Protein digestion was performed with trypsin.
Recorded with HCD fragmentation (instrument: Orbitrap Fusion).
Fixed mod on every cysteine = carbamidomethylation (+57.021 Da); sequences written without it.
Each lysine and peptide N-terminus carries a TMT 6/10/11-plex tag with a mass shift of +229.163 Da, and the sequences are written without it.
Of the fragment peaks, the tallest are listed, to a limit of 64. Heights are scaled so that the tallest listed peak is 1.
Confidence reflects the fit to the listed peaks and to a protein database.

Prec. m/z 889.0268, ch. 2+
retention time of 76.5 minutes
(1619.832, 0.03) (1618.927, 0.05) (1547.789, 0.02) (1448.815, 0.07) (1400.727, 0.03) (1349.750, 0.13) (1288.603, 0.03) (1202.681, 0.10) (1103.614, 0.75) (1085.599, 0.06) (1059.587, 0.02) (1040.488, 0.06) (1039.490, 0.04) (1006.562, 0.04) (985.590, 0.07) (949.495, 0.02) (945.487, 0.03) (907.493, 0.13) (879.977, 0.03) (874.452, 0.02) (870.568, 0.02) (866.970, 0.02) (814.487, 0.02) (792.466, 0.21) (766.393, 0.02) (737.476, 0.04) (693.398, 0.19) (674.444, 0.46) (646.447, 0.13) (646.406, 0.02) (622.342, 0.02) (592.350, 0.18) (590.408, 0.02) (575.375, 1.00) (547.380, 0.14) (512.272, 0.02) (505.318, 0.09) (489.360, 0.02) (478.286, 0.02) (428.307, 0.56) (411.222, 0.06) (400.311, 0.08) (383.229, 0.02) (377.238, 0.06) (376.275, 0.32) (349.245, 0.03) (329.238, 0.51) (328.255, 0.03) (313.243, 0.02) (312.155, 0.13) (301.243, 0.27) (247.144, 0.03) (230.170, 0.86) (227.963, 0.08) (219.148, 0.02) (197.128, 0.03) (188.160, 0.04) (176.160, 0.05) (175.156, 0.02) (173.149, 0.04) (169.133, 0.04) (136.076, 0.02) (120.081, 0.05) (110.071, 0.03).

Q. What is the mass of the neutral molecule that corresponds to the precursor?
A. Take the m/z, subtract 1.00728, multiply what remains by 2, and you get 1776.039 Da.

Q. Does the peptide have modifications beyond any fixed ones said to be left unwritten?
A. No.

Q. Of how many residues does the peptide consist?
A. 12 residues.

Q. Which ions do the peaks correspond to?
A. {"120.081": "immonium F", "169.133": "int. VP-28", "197.128": "int. VP", "219.148": "int. VF-28", "230.170": "intact tag", "247.144": "int. VF", "301.243": "a_1", "312.155": "int. PVD", "329.238": "b_1", "376.275": "y_1", "400.311": "a_2", "411.222": "int. VPVD", "428.307": "b_2", "505.318": "y_2", "512.272": "int. PVDVT", "547.380": "a_3", "575.375": "b_3", "592.350": "y_3", "646.447": "a_4", "674.444": "b_4", "693.398": "y_4", "792.466": "y_5", "870.568": "b_6", "907.493": "y_6", "985.590": "b_7", "1006.562": "y_7", "1085.599": "y_8-18", "1103.614": "y_8", "1202.681": "y_9", "1349.750": "y_10", "1448.815": "y_11"}

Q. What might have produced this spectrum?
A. VVFVPVDVTSEK
Conf.: 99%
Alternatives: none close

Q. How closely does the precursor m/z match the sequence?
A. By calculation the m/z is 889.0292, which means an error of -2.7 ppm.

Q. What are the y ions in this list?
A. y1, y2, y3, y4, y5, y6, y7, y8, y9, y10 and y11.

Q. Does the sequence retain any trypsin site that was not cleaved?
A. None.